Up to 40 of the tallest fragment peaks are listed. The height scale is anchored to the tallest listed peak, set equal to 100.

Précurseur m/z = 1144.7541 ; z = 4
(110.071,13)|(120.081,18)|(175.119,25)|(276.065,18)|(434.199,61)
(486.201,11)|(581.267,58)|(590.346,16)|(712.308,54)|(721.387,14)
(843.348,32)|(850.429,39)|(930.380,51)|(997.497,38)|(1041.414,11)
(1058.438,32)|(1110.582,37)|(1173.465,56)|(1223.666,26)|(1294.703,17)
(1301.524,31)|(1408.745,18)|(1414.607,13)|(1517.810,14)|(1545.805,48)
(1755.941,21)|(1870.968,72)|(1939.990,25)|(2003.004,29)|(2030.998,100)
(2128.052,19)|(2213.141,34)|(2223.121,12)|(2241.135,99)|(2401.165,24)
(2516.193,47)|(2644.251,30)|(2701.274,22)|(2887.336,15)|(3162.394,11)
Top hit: (tmtpro)-EGVMEFLLANHPLDC(cam)PIC(cam)DQGGEC(cam)DLQDQSMMFGSDR, probability 99%
Modifications: a TMTpro tag on the N-terminus, carbamidomethylation on C15, carbamidomethylation on C18 and carbamidomethylation on C24
Molecular formula: C184[13C]7H296N50[15N]2O66S6
Calculated monoisotopic mass: 4574.9904 Da
Precursor mass error: -0.7 ppm
Bond coverage: 29 of 36
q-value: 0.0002
Protein's organism: Rattus norvegicus
Fragment assignments: imm H = 110.071 | imm F = 120.081 | y1 = 175.119 | internal-DC(cam) = 276.065 | y4 = 434.199 | internal-PLDC(cam) = 486.201 | y5 = 581.267 | b3 = 590.346 | y6 = 712.308 | b4 = 721.387 | y7 = 843.348 | b5 = 850.429 | y8 = 930.380 | b6 = 997.497 | y9-NH3 = 1041.414 | y9 = 1058.438 | b7 = 1110.582 | y10 = 1173.465 | b8 = 1223.666 | b9 = 1294.703 | y11 = 1301.524 | b10 = 1408.745 | y12 = 1414.607 | a11 = 1517.810 | b11 = 1545.805 | b13 = 1755.941 | b14 = 1870.968 | a15 = 2003.004 | b15 = 2030.998 | b16 = 2128.052 | a17 = 2213.141 | b17-H2O = 2223.121 | b17 = 2241.135 | b18 = 2401.165 | b19 = 2516.193 | b20 = 2644.251 | b21 = 2701.274 | b23 = 2887.336 | b25 = 3162.394

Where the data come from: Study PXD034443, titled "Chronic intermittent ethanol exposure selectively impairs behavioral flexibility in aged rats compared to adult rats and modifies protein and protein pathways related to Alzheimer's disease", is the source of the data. Taxon: Rattus norvegicus. Proteins were subjected to digestion with trypsin. MS used: Q Exactive HF.